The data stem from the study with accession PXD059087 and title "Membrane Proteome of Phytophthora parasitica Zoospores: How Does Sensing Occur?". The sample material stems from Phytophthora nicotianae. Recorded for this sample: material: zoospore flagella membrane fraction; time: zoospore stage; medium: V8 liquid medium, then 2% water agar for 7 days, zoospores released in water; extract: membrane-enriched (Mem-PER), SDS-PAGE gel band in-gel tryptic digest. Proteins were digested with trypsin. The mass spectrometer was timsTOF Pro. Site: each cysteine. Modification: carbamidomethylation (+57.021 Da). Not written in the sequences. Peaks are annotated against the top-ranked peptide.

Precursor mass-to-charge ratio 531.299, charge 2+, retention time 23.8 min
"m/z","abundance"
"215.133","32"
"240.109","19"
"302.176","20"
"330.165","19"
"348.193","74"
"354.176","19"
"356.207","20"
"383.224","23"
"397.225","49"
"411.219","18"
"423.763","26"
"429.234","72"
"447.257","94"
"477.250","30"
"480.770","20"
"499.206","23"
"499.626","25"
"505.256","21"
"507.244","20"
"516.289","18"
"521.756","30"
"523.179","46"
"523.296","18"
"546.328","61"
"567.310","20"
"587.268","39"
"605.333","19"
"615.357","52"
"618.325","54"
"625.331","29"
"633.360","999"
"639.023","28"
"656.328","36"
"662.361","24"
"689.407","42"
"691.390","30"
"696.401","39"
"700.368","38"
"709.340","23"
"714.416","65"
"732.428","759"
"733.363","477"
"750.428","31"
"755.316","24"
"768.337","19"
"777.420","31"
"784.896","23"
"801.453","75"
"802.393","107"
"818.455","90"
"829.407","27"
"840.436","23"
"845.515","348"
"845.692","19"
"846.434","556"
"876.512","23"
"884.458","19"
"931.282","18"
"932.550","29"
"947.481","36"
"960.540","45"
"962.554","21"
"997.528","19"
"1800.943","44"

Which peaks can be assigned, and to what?
302.176 -> a3 | 330.165 -> b3 | 348.193 -> y4 | 411.219 -> b4-H2O | 429.234 -> b4 | 447.257 -> y5 | 480.770 -> y10++ | 546.328 -> y6 | 615.357 -> y7-H2O | 633.360 -> y7 | 696.401 -> b7-H2O | 714.416 -> b7 | 732.428 -> y8 | 840.436 -> b9-H2O | 845.515 -> y9 | 960.540 -> y10

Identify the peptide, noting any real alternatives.
TDIVSVVSGGK [firm]